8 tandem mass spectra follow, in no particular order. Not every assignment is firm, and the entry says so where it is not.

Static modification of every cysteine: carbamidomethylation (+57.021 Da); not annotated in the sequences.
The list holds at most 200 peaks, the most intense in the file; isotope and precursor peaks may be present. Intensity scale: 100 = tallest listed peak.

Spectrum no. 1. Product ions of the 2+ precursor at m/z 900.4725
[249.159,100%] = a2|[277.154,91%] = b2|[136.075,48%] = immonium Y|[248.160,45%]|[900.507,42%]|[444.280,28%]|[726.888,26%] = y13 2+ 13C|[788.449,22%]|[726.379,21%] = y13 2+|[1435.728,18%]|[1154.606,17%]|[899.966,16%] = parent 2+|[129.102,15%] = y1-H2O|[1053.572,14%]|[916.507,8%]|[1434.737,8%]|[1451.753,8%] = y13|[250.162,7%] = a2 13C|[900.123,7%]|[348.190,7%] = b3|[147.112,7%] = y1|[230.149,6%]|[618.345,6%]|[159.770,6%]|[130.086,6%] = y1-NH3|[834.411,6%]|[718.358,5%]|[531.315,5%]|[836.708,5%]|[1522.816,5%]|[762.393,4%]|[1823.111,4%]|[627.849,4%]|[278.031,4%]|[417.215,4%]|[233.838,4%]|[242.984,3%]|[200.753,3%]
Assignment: YLAQKPYAGILSESMK via the M+1 peak [40%]

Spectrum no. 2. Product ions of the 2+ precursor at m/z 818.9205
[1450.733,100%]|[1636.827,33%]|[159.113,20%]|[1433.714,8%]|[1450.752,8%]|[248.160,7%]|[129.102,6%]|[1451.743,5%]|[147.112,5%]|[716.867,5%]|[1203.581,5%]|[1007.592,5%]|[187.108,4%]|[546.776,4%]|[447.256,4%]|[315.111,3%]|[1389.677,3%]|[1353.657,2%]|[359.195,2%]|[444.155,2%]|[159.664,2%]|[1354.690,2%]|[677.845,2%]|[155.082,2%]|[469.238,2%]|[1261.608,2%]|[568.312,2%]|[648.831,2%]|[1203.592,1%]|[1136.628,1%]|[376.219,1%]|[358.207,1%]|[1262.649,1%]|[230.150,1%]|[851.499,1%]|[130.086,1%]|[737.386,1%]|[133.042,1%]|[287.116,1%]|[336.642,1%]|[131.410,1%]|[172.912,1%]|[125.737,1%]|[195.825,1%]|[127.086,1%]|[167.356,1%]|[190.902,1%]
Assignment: unassigned

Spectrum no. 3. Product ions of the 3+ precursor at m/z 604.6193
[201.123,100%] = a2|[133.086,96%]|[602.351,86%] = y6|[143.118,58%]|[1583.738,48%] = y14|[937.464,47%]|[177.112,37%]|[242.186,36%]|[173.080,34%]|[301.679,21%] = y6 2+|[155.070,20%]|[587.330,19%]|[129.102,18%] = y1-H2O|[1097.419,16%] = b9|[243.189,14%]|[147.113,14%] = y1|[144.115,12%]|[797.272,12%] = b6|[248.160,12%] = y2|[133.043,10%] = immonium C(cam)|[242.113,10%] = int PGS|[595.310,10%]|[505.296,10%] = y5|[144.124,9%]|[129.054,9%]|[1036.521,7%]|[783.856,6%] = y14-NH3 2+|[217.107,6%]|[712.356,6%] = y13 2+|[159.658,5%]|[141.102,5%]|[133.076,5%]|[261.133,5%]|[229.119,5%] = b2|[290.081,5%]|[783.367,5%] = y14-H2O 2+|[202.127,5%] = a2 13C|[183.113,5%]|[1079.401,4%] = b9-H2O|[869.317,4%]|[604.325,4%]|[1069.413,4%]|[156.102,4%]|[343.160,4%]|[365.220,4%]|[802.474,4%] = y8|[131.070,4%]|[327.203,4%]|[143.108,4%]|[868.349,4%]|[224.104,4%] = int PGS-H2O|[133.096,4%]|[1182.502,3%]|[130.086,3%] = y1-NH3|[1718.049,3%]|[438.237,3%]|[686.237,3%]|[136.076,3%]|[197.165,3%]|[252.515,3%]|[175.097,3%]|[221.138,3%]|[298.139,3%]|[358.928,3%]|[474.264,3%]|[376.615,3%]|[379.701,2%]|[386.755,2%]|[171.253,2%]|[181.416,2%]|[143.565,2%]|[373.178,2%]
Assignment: DICEEQVNSLPGSITK plus a sodium ion in place of a proton (+21.982 Da), site not determined [90%]
Source protein: Complement C3 (C3, P01024)
Species: Homo sapiens

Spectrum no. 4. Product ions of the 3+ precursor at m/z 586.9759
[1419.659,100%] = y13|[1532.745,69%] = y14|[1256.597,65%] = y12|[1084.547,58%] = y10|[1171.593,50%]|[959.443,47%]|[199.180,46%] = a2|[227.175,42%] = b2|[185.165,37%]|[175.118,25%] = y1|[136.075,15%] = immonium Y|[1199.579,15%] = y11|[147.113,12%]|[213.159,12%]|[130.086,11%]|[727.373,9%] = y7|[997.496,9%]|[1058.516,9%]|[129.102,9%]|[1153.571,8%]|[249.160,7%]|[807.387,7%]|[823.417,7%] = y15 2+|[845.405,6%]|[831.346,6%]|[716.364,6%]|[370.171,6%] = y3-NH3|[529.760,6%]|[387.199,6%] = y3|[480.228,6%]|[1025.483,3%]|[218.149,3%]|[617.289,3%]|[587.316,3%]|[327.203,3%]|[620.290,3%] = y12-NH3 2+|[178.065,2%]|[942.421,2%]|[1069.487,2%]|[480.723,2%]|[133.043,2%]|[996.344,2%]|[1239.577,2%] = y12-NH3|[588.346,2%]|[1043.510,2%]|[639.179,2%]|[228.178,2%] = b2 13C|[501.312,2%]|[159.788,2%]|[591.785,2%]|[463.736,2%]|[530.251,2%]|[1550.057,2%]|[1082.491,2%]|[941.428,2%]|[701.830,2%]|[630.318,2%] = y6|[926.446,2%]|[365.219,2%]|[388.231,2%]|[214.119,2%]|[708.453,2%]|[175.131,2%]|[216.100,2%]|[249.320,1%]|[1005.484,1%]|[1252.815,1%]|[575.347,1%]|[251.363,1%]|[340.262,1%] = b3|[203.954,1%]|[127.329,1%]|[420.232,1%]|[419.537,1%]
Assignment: LLIYGN[Deamidated]SNRPSGVPDR [90%]; or LLIYGNSN[Deamidated]RPSGVPDR [10%]
The site of the modification is ambiguous.
Modifications: deamidation on N6
Backbone bonds with an ion: 10 of 15
Source protein: Immunoglobulin lambda variable 1-40 (IGLV1-40, P01703)
Species: Homo sapiens

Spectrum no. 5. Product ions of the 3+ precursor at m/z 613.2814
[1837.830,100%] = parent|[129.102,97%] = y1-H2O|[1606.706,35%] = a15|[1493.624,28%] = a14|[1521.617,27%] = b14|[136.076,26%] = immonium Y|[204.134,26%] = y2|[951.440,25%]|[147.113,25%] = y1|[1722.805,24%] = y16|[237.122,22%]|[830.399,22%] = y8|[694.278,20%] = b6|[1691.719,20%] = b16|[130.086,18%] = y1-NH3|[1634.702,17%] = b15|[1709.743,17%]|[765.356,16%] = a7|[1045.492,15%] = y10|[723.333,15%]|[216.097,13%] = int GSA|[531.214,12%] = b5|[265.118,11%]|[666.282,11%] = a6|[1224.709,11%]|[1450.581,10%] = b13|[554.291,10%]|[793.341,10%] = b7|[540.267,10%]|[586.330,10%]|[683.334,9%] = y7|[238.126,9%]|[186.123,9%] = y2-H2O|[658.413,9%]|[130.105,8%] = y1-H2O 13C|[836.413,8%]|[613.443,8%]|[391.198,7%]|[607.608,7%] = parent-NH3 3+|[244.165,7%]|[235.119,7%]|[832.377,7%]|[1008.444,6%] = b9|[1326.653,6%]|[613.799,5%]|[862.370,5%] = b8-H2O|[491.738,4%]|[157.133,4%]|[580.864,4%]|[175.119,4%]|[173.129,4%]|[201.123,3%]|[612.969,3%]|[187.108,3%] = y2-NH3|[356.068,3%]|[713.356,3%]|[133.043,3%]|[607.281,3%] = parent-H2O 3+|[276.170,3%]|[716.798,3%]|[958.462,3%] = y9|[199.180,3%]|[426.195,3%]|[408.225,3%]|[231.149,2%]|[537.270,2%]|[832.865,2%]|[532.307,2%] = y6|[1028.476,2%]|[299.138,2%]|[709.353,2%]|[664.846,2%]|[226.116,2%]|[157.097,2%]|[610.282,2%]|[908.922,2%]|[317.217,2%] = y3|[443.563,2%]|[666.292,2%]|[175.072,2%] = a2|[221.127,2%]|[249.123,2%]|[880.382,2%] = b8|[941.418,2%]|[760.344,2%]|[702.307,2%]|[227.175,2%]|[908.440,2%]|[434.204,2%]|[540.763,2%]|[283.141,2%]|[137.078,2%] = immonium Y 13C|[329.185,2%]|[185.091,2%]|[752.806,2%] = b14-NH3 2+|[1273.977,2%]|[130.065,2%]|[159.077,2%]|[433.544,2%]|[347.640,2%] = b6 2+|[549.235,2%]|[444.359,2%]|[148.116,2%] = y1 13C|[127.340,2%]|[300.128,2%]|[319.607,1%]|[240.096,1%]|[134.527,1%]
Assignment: DSGRDYVSQFEGSALGK plus a sodium ion in place of a proton (+21.982 Da), site not determined [90%]
Source protein: Apolipoprotein A-I (APOA1, P02647)
Species: Homo sapiens

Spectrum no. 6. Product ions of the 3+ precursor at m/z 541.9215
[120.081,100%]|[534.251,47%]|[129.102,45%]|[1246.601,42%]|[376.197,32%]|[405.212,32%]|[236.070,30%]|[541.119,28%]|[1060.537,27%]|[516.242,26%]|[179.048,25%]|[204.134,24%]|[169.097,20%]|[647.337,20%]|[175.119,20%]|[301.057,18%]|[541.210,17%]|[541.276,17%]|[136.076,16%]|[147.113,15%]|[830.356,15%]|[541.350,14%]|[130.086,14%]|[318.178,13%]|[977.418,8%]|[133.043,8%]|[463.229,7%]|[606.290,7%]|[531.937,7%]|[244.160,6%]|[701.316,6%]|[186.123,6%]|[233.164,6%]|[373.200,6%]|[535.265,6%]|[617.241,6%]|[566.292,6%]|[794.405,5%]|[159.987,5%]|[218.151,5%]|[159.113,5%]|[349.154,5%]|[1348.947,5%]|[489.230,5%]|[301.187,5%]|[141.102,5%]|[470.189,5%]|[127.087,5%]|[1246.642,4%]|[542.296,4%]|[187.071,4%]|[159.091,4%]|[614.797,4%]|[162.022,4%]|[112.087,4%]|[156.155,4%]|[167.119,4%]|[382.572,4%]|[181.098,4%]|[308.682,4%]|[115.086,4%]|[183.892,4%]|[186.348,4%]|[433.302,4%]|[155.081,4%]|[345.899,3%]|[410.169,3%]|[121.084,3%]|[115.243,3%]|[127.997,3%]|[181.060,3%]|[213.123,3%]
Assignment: unknown

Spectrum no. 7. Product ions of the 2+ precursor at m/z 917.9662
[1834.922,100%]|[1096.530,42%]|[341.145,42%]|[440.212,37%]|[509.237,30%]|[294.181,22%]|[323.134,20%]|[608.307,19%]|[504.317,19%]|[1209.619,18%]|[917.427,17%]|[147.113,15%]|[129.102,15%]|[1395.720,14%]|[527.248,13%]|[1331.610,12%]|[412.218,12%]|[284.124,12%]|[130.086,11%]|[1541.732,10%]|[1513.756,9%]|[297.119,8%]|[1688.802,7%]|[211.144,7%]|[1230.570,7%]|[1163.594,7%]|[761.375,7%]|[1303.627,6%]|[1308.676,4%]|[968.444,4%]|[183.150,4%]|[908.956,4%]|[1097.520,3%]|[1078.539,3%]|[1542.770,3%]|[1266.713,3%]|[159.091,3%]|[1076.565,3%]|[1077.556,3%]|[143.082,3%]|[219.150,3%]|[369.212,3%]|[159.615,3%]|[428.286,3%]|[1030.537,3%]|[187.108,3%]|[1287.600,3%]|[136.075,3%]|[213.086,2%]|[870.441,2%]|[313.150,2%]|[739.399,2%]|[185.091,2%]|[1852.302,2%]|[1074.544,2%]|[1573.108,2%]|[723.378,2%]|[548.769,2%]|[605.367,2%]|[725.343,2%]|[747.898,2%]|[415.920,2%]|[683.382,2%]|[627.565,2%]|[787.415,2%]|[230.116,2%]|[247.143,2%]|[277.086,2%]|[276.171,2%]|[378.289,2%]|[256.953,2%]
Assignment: unidentified

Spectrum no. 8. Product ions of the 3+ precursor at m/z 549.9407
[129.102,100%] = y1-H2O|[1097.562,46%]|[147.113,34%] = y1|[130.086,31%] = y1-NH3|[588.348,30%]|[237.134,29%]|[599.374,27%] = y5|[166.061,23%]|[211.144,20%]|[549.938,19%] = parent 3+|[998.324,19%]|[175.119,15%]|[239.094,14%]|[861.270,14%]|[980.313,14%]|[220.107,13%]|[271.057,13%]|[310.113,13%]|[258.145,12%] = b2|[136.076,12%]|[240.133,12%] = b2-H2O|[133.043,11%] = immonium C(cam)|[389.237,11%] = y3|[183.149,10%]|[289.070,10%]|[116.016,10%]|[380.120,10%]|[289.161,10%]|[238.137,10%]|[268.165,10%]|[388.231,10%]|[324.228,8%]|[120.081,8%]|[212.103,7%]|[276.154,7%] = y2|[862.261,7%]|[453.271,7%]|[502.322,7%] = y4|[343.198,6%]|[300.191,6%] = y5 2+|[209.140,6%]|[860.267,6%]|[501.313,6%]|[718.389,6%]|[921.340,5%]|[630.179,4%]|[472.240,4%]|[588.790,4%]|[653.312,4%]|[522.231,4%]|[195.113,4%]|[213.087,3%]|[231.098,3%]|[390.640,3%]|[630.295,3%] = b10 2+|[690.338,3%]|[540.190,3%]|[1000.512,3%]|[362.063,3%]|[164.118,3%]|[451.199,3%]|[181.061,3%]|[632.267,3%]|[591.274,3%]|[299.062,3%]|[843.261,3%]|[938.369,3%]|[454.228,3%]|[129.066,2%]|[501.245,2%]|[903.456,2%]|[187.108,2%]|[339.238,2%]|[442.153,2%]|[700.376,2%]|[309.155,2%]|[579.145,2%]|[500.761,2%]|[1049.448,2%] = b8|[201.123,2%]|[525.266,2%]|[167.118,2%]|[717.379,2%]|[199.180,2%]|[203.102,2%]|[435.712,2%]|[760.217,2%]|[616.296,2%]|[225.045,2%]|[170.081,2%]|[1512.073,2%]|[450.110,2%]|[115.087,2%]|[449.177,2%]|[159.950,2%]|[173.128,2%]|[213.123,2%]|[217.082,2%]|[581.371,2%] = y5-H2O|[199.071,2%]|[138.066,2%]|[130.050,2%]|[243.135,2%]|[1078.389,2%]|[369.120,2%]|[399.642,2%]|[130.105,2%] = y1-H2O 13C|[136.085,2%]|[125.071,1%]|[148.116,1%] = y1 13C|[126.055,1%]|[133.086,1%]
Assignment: KELEQM[Oxidation]CNPIIT[Formyl]K [90%]
Modifications: oxidation on M6 and formylation on T12
Backbone bonds with an ion: 6 of 12
Source protein: Heat shock 70 kDa protein 1-like (HSPA1L, P34931)
Species: Homo sapiens

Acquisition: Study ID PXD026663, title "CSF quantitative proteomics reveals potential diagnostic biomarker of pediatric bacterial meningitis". The sample was prepared from Homo sapiens. The digest was prepared with trypsin. Data were collected on Q Exactive. Fragment peaks have been charge-reduced to 1+ wherever their charge could be determined.